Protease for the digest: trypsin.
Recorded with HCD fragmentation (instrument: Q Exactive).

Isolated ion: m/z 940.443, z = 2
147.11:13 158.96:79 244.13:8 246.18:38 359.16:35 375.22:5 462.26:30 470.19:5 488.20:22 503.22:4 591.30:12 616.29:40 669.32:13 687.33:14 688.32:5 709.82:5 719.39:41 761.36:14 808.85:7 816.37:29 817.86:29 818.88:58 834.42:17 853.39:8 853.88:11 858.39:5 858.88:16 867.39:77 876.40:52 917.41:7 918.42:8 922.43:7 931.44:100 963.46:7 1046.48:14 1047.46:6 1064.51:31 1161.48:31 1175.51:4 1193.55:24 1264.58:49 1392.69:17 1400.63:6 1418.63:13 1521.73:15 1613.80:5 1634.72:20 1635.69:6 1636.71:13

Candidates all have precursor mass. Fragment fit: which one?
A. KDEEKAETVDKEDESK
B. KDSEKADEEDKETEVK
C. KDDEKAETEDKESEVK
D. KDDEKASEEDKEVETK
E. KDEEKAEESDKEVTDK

Candidate C. The b and y ions that match come to 6 for A, 9 for B, 30 for C, 14 for D and 13 for E.

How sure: high
Peak labels:
- y1, 147.11
- b2, 244.13
- y2, 246.18
- b3, 359.16
- y3, 375.22
- y4, 462.26
- b4-H2O, 470.19
- b4, 488.20
- y5, 591.30
- b5, 616.29
- b6-H2O, 669.32
- b6, 687.33
- b12^2+, 709.82
- y6, 719.39
- y13^2+, 761.36
- b14-H2O^2+, 808.85
- b7, 816.37
- b14^2+, 817.86
- y14^2+, 818.88
- y7, 834.42
- b15-H2O^2+, 858.39
- b15-NH3^2+, 858.88
- b15^2+, 867.39
- y15^2+, 876.40
- b8, 917.41
- b8 iso1, 918.42
- precursor-H2O^2+, 931.44
- y8, 963.46
- b9, 1046.48
- y9, 1064.51
- b10, 1161.48
- y10, 1193.55
- y11, 1264.58
- y12, 1392.69
- b12-H2O, 1400.63
- b12, 1418.63
- y13, 1521.73
- b14, 1634.72